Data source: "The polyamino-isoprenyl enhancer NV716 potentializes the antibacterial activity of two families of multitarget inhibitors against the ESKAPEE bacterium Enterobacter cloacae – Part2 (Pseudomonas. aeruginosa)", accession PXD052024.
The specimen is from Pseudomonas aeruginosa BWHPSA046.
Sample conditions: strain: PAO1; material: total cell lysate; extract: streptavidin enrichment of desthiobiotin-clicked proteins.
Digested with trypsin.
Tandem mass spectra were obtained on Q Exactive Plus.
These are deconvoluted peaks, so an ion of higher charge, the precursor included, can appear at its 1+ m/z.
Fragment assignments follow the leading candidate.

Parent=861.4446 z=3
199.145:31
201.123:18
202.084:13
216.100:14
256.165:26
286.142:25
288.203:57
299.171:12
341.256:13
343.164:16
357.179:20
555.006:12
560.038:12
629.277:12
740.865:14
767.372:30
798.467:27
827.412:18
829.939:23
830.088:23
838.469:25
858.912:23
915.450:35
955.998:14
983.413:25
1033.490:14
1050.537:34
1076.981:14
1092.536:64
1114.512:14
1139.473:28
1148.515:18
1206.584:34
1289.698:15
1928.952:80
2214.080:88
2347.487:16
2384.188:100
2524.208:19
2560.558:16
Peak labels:
- 288.203: y2 +LR
- 767.372: y6
- 1092.536: y9 +PEV
- 1206.584: y10 +N
- 858.912: y14²⁺
- 915.450: y15²⁺ +L
- 1928.952: y16 +V
- 2214.080: y19 +DAV
- 2384.188: y21 +GI
- 199.145: b2 +VV
- 256.165: b3 +G
- 201.123: int LS
- 286.142: int GID
- 343.164: int NDL
- 357.179: int GIDA
Possible sequences:
  VVGIDAVVLSTQH[Carbamidomethyl]NPEVSYNDLR (prob. 35%)
Precursor neutral mass: 2581.312 Da